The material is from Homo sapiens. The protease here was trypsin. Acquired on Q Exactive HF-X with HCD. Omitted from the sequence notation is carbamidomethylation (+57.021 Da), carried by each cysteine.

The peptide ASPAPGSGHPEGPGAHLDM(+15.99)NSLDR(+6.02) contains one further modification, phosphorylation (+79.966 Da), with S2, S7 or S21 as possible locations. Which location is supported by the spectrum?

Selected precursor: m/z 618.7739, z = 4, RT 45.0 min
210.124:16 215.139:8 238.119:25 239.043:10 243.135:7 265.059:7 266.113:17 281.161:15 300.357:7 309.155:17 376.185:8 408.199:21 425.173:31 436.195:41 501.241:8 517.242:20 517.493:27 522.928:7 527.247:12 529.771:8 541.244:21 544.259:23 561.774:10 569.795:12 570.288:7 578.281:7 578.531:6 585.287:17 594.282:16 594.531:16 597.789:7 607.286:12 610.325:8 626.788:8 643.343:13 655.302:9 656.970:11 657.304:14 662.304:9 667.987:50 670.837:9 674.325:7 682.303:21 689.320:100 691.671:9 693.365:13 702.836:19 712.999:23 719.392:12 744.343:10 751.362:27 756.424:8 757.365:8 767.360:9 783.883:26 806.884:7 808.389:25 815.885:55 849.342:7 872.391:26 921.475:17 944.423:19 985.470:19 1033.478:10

On the basis of y_19^3 at 656.970, y_20^3 at 689.320 and y_21^3 at 712.999, the site that fits is S2, not S7. The evidence from y_20^3 at 689.320, y_15^2 at 815.885 and y_7 at 872.391 fits S2 and not S21. The site is S2: AS(+79.97)PAPGSGHPEGPGAHLDM(+15.99)NSLDR(+6.02).

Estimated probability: 0.98
Interpreted peaks:
y_5	610.325
y_6	757.365
y_7	872.391
y_8	985.470
y_9^2	561.774
y_12^2	674.325
y_13^2	702.836
y_14^2	767.360
y_15^2	815.885
y_15^3	544.259
y_19^3	656.970
y_20^2	1033.478
y_20^3	689.320
y_21^3	712.999
b_2	239.043
y_6-CH4SO	693.365
y_7-CH4SO	808.389
y_8-CH4SO	921.475
y_9-CH4SO^2	529.771
y_13-CH4SO^2	670.837
y_15-CH4SO^2	783.883
y_15-H2O^2	806.884
b_3-H3PO4	238.119
b_4-H3PO4	309.155
b_8-H3PO4	607.286
b_9-H3PO4	744.343
b_15-H3PO4^2	626.788
p-H3PO4^4	594.282
int(S(+79.97)P)	265.059
int(PGSGH)	436.195
p-H3PO4^4 M+1	594.531
y_19^3 M+1	657.304